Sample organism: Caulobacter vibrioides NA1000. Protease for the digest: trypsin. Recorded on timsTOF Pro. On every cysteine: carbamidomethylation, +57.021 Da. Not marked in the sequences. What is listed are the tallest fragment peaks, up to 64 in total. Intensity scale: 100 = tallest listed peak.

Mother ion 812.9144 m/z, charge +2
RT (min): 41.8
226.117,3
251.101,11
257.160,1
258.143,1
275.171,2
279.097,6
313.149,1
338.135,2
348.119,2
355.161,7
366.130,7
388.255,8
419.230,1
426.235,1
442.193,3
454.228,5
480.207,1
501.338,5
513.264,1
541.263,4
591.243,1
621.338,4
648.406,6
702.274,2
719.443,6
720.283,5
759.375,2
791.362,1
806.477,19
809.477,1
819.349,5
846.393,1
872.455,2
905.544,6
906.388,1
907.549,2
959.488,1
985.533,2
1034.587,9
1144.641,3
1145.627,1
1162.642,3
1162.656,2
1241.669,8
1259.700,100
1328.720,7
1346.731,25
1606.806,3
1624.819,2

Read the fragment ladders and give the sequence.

Converting the precursor at m/z 812.9144 (2+) to neutral mass gives 1623.814 Da.

Beginning at water plus a proton (19.018), read the y ions from the C-terminus:
y2 275.171: +256.153 = a gap consistent with K + Q
y3 388.255: +113.084 = L/I
y4 501.338: +113.083 = L/I
y5 648.406: +147.068 = F
y6 719.443: +71.037 = A
y7 806.477: +87.034 = S
y8 905.544: +99.067 = V
y9 1034.587: +129.043 = E
y10 1162.642: +128.055 = Q
y11 1259.700: +97.058 = P
y12 1346.731: +87.031 = S
The whole peptide (MH+) lies 278.09 above the last y ion, matching a gap consistent with D + Y, or F + M, or M + M(+15.99)

b ions read from the N-terminal end; the starting point is a proton (1.007):
b2 279.097: +278.090 = a gap consistent with D + Y, or F + M, or M + M(+15.99)
b3 366.130: +87.033 = S
b5 591.243: +225.113 = a gap consistent with P + Q
b6 720.283: +129.040 = E
b7 819.349: +99.066 = V
b8 906.388: +87.039 = S

Combined: [278.090 Da]SPQEVSAFLL[256.153 Da]. These steps give only the mass of each gap. Leu and Ile weigh the same, so both are written L.

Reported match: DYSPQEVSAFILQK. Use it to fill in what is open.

DY accounts for the 278.090 gap (calc. 278.090).
QK accounts for the 256.153 gap (calc. 256.154).
Its calculated mass is 1623.814 Da, and the precursor gives 1623.814.

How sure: secure, 99%
Fragment annotation: {"y11": 1259.700, "y12": 1346.731, "y7": 806.477, "a2": 251.101, "y9": 1034.587, "y3": 388.255, "y12-H2O": 1328.720, "int(PQE)": 355.161, "b3": 366.130, "y5": 648.406, "y6": 719.443, "y8": 905.544, "b2": 279.097, "b7": 819.349, "b6": 720.283, "y4": 501.338, "int(PQEV)": 454.228, "int(PQEVS)": 541.263, "y10": 1162.642, "int(SPQE)": 442.193, "y10-H2O": 1144.641, "int(PQ)": 226.117, "p": 1624.819, "y2": 275.171, "b3-H2O": 348.119, "a3": 338.135, "b6-H2O": 702.274, "y10-NH3": 1145.627, "int(SPQ)": 313.149, "y2-NH3": 258.143, "y2-H2O": 257.160, "b5": 591.243, "int(SAFI)": 419.230, "b8": 906.388}